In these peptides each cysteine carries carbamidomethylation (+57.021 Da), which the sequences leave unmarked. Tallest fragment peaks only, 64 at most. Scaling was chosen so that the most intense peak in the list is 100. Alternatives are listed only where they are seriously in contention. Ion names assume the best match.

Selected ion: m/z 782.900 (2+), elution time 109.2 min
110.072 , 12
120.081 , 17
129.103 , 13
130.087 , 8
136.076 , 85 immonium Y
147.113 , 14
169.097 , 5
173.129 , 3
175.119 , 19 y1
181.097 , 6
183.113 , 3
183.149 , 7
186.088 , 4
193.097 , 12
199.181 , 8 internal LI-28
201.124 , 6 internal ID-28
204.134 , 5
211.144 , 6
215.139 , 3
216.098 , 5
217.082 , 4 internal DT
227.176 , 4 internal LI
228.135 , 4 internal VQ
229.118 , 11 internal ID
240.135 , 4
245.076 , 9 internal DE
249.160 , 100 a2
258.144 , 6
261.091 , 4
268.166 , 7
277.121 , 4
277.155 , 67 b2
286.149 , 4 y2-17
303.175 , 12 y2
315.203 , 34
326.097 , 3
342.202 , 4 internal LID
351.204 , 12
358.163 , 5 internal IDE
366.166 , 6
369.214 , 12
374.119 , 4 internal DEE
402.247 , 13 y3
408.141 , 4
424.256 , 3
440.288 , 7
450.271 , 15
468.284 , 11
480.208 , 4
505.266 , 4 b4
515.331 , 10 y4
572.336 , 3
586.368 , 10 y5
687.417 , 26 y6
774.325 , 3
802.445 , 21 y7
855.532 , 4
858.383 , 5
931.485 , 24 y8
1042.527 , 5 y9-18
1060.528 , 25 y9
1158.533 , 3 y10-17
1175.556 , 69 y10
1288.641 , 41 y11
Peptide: YLIDEEDTALVQR
Posterior probability: 99%
Modified residues: none
Explained intensity: 69%
Bonds covered: 11 of 12
Source protein: Nuclear cap-binding protein subunit 1 (ncbp-1, O01763)
Taxon: Caenorhabditis elegans

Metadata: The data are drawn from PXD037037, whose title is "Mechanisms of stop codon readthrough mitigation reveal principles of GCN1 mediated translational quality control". The study's record names Caenorhabditis elegans and Homo sapiens. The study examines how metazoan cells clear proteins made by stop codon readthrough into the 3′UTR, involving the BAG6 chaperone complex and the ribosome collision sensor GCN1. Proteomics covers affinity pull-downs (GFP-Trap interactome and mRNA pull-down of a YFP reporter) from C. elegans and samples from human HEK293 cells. Enzymatic digestion was performed using trypsin. Measured on Q Exactive HF (HCD).